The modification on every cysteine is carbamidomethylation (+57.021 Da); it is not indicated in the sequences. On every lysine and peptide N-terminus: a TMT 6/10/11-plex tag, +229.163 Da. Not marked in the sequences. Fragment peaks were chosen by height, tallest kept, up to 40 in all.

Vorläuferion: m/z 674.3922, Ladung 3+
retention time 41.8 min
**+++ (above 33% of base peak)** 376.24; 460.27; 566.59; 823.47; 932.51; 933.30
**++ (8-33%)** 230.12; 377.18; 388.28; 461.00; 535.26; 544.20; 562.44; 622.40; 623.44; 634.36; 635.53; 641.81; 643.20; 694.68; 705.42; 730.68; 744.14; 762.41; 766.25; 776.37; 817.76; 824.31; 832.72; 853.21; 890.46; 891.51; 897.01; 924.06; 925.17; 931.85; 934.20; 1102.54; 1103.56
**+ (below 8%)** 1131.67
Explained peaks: 376.24: y(1) +K | 562.44: y(3) +AD | 460.27: y(4)++ +K | 1131.67: y(6) +PD | 566.59: y(6)++ | 623.44: y(7)++ +N | 694.68: y(9)++ +AA | 744.14: y(10)++ +V | 817.76: y(11)++ +F | 853.21: y(12)++ +A | 388.28: b(2) +SA | 535.26: b(3) +F | 634.36: b(4) +V | 705.42: b(5) +A | 776.37: b(6) +A | 890.46: b(7) +N | 1102.54: b(9) +PD | 730.68: b(10)++ +K | 766.25: b(11)++ +A | 823.47: b(12)++ +D | 377.18: y(1) iso1 | 635.53: b(4) iso1 | 891.51: b(7) iso1 | 1103.56: b(9) iso1
Proposed peptide: SAFVAANPDKADK (high)
Precursor mass error: -0.7 ppm | Source protein: Aminotransferase class I/classII large domain-containing protein (PECAL_4P15260, A0A8J2SWJ6) | Position in protein: 39-51

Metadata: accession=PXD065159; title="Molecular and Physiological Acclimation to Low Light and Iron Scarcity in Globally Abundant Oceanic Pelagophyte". Species: Pelagomonas calceolata. Cell pellets lysed, proteins reduced, alkylated, trypsin digested, C18 desalted, TMT10plex labelled with pooled reference channels, five sets fractionated by high-pH C18 and analysed on an LTQ Orbitrap Velos. Sample details: strain: CCMP1756; material: cells; medium: Aquil synthetic seawater; mixed conditions: iron replete, deplete and resupply at high and low light, day and night, plus pooled reference; fraction: 3. Protein digestion was performed with trypsin. Spectra were recorded on LTQ Orbitrap Velos using CID fragmentation. Low-resolution MS/MS; allow 0.5 m/z on fragment masses.